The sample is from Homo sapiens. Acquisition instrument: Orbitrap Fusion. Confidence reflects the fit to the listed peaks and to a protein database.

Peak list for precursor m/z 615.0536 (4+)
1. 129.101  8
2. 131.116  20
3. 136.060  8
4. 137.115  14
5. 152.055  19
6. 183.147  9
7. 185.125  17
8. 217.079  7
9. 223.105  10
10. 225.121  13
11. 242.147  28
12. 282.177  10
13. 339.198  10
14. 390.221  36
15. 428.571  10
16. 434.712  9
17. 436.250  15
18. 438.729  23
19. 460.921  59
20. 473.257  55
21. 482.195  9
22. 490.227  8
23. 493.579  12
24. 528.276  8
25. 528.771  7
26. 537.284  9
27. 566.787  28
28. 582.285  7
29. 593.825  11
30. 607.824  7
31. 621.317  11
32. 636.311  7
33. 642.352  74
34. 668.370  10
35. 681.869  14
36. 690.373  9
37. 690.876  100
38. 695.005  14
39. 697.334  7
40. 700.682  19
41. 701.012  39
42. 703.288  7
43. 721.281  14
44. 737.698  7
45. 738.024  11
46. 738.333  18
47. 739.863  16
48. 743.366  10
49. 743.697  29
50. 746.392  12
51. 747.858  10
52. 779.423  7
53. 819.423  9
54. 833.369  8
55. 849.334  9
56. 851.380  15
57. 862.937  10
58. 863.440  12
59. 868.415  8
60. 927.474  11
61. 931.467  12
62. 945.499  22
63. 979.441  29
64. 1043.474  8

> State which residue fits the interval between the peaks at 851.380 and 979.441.
Gap 128.061: glutamine (Q), residue mass 128.059.

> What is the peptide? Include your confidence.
{"LQQQHSEQPPLQPS(ph)PVMTR(+10)R(+10)": "firm, 99%"}

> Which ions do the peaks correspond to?
185.13: y1 | 779.42: y6 | 390.22: y6++ | 1043.47: y8 | 739.86: y12++ | 493.58: y12+++ | 868.42: y14++ | 242.15: b2 | 851.38: b7 | 979.44: b8 | 490.23: b8++ | 945.50: y8-H3PO4 | 473.26: y8-H3PO4++ | 537.28: y9-H3PO4++ | 593.83: y10-H3PO4++ | 642.35: y11-H3PO4++ | 690.88: y12-H3PO4++ | 819.42: y14-H3PO4++ | 862.94: y15-H3PO4++ | 931.47: y16-H3PO4++ | 225.12: b2-NH3 | 833.37: b7-H2O | 747.86: b13-NH3++ | 217.08: SE internal | 339.20: PLQ internal | 436.25: QPPL internal | 482.20: QHSE internal | 863.44: y15-H3PO4++ 13C